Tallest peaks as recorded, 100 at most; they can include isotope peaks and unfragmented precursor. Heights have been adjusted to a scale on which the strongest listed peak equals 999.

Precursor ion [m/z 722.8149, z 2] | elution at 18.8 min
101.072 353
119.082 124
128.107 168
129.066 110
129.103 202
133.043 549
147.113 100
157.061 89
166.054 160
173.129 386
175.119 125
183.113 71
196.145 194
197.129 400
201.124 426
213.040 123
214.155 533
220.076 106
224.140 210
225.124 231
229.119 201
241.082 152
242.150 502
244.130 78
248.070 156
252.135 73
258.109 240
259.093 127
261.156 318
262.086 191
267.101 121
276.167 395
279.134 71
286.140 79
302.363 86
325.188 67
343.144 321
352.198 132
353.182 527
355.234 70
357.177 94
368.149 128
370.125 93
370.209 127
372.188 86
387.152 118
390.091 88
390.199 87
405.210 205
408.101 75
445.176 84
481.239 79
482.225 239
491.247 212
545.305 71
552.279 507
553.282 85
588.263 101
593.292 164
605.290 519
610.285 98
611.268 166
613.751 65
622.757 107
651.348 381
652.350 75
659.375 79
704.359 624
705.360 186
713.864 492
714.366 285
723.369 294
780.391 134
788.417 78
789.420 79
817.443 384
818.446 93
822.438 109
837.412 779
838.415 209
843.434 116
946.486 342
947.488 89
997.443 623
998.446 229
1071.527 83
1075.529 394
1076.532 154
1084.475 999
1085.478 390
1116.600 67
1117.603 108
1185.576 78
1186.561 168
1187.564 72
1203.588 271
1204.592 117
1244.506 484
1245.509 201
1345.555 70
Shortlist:
  VTC[+57.0215]SC[+57.0215]GEVFETR	high
Calculated monoisotopic mass: 1443.6123 Da | Error: +2.1 ppm | Bond coverage: 11 of 11 | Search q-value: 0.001 | Protein: Large ribosomal subunit protein bL31 (rpmE, Q5ZXT1) | Residues: 14-25 | Order not fixed by the main ion series: none
Ion assignments: 133.043 is imm C(cam), 173.129 is a2, 175.119 is y1, 183.113 is b2-H2O, 201.124 is b2, 276.167 is y2, 286.140 is int. GEV, 343.144 is b3-H2O, 390.091 is int. C[+57.0215]SC[+57.0215]-H2O, 405.210 is y3, 408.101 is int. C[+57.0215]SC[+57.0215], 552.279 is y4, 553.282 is y4 isotope, 613.751 is y10-H2O++, 622.757 is y10++, 651.348 is y5, 652.350 is y5 isotope, 780.391 is y6, 837.412 is y7, 838.415 is y7 isotope, 997.443 is y8, 998.446 is y8 isotope, 1084.475 is y9, 1085.478 is y9 isotope, 1244.506 is y10, 1245.509 is y10 isotope, 1345.555 is y11

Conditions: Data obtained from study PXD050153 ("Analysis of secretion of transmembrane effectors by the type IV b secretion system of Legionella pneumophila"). Material from Legionella pneumophila was analysed. Peptides were produced with trypsin as the protease. Which instrument and fragmentation? Q Exactive and HCD.